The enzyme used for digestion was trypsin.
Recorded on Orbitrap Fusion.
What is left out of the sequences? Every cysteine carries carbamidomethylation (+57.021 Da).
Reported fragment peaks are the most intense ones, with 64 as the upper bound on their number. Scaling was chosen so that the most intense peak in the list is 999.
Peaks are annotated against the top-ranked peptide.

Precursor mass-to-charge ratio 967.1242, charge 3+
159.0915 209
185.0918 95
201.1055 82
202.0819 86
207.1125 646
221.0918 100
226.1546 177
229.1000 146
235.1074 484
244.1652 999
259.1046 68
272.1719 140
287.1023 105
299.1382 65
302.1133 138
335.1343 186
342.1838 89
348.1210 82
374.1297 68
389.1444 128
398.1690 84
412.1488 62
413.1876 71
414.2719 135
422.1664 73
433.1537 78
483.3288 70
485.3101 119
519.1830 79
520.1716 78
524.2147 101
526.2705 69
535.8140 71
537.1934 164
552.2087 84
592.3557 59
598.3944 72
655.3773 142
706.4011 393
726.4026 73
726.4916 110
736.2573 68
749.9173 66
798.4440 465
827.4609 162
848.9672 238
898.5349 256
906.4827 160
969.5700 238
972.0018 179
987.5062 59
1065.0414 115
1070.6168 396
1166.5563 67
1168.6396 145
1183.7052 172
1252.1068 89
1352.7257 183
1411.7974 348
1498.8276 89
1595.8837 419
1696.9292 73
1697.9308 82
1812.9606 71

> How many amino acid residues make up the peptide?
Length: 27 residues.

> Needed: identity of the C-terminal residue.
K, lysine.

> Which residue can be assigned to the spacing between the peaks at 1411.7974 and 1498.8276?
Gap of 87.0302 observed, consistent with residue mass 87.0320 for serine (S).

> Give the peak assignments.
244.1652 y2 | 414.2719 y4 | 485.3101 y5 | 598.3944 y6 | 726.4916 y7 | 898.5349 y9 | 969.5700 y10 | 1070.6168 y11 | 535.8140 y11++ | 1183.7052 y12 | 592.3557 y12++ | 1411.7974 y14 | 706.4011 y14++ | 1498.8276 y15 | 749.9173 y15++ | 1595.8837 y16 | 798.4440 y16++ | 1696.9292 y17 | 848.9672 y17++ | 906.4827 y18++ | 972.0018 y19++ | 1065.0414 y20++ | 235.1074 b2 | 398.1690 b3 | 226.1546 y2-H2O | 552.2087 b5-NH3 | 207.1125 a2 | 185.0918 int(PS) | 201.1055 int(PM-CO) | 202.0819 int(NS) | 221.0918 int(YG) | 229.1000 int(PM) | 259.1046 int(GNS) | 302.1133 int(DW) | 335.1343 int(YGN) | 342.1838 int(PML) | 348.1210 int(MDT) | 374.1297 int(GNSD) | 389.1444 int(SDW) | 413.1876 int(PSPM) | 422.1664 int(YGNS) | 433.1537 int(DWM) | 526.2705 int(PSPML) | 159.0915 imm W | 1697.9308 y17 M+1

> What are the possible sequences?
AYYGNSDWMDTPSPMLTAGDKLAGLPK - firm

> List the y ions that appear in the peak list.
y2, y4, y5, y6, y7, y9, y10, y11, y12, y14, y15, y16, y17, y18, y19 and y20.

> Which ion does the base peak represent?
The peak at m/z 244.1652 is assigned to y2, which represents the last 2 residues (PK), charge 1+.